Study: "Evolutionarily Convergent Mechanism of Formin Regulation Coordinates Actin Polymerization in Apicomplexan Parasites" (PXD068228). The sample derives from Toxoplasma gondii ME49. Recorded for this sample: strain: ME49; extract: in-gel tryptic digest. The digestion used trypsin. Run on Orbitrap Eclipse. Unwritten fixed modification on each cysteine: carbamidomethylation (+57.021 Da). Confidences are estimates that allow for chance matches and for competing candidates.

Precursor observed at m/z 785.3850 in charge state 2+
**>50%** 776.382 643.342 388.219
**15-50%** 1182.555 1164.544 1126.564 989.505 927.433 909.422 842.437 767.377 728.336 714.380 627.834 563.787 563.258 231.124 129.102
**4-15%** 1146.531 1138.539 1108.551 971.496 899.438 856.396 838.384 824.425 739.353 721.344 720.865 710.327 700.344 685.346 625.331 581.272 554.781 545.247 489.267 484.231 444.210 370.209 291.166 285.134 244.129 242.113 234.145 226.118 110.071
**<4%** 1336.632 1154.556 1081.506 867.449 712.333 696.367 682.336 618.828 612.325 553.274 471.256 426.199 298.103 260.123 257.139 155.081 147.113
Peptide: EADKHFGAAPGTPGSK
Estimated probability: 99%
Also possible: -
Mods: none; Formula: C68H104N20O23; Precursor error: -1.8 ppm; Bonds covered: 13 of 15; Order not fixed by the main ion series: G7-A8, P10-G11
Ions assigned: {"388.219": "y4", "776.382": "prec-H2O(2+)", "643.342": "y7", "989.505": "y11", "842.437": "y10", "1126.564": "y12", "563.258": "b5-H2O", "927.433": "b9", "1182.555": "b12", "563.787": "y12(2+)", "909.422": "b9-H2O", "728.336": "b6", "129.102": "y1-H2O", "1164.544": "b12-H2O", "627.834": "y13(2+)", "714.380": "y8", "625.331": "y7-H2O", "856.396": "b8", "244.129": "internal DK", "226.118": "internal APG", "710.327": "b6-H2O", "370.209": "y4-H2O", "838.384": "b8-H2O", "234.145": "y2", "899.438": "a9", "971.496": "y11-H2O", "824.425": "y10-H2O", "285.134": "internal HF", "291.166": "y3", "700.344": "a6", "1108.551": "y12-H2O", "242.113": "internal PGS", "444.210": "b4", "685.346": "y14(2+)", "581.272": "b5", "110.071": "Imm-H", "720.865": "y15(2+)", "554.781": "y12-H2O(2+)", "489.267": "y5", "1154.556": "a12", "426.199": "b4-H2O", "155.081": "internal PG", "1081.506": "b11", "298.103": "b3-H2O", "696.367": "y8-H2O", "618.828": "y13-H2O(2+)", "257.139": "internal HF-CO", "471.256": "y5-H2O", "147.113": "y1", "712.333": "b15(2+)", "1336.632": "b14", "553.274": "a5"}